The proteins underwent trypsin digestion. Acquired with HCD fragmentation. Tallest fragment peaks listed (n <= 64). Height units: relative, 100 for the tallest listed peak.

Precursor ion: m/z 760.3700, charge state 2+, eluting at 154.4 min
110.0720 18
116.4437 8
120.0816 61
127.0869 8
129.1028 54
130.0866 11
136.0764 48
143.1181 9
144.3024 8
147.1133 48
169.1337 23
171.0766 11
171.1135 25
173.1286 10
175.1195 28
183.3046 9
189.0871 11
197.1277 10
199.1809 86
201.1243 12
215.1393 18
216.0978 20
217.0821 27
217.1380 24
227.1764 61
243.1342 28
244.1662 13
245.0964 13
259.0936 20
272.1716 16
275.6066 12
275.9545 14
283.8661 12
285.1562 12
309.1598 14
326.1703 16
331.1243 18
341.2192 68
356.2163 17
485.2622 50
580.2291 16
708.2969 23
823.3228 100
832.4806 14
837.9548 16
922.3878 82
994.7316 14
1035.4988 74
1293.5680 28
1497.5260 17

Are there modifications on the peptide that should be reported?
Yes. To report: deamidation on Q3 and carbamidomethylation on C9.

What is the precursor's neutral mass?
1518.725 Da, where the mass equals 2 times (m/z − 1.00728).

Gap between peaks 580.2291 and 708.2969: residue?
The step is 128.0678; glutamine (Q) has residue mass 128.0586 and matches it.

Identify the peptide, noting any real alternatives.
#1 LLQ[Deamidated]EIVDQC[Carbamidomethyl]MNR - 99%

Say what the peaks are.
823.3228 = y6, 199.1809 = a2, 922.3878 = y7, 227.1764 = b2, 485.2622 = b4, 175.1195 = y1, 1293.5680 = y10, 708.2969 = y5, 356.2163 = b3, 580.2291 = y4